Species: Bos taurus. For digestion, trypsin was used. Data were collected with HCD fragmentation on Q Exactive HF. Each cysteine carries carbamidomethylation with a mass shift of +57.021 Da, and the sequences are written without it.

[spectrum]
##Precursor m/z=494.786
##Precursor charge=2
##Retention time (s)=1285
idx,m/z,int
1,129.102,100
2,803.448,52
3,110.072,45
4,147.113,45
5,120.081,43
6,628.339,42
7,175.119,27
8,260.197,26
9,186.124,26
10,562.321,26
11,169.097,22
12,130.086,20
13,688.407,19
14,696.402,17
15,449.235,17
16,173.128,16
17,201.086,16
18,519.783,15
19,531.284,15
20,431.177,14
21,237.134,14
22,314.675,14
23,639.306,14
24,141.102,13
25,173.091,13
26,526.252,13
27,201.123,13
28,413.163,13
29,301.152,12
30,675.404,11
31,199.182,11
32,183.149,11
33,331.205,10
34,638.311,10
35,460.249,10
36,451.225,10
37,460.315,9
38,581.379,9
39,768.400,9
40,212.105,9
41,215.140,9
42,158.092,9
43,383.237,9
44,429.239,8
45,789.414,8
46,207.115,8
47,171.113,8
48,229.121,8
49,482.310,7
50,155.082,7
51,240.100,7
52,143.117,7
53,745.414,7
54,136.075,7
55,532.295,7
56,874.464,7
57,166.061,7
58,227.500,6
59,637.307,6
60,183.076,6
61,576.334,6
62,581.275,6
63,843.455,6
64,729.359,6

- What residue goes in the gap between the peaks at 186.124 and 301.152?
  Gap: 115.028 | Match: aspartate (D) | Residue mass: 115.027

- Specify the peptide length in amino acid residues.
  The peptide has 9 residues.

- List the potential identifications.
  * GKDLDSIIK (confident, 99%)

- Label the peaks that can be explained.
  147.113 y1 | 260.197 y2 | 460.315 y4 | 803.448 y7 | 186.124 b2 | 301.152 b3 | 129.102 y1-H2O | 130.086 y1-NH3 | 169.097 b2-NH3 | 431.177 internal-DLDS

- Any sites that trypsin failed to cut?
  Yes: after K2 (1 in all).

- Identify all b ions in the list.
  b2 and b3.

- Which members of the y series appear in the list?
  y1, y2, y4 and y7.

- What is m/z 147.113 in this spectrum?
  That's y1 at m/z 147.113, in other words the last residue (K), charge 1+.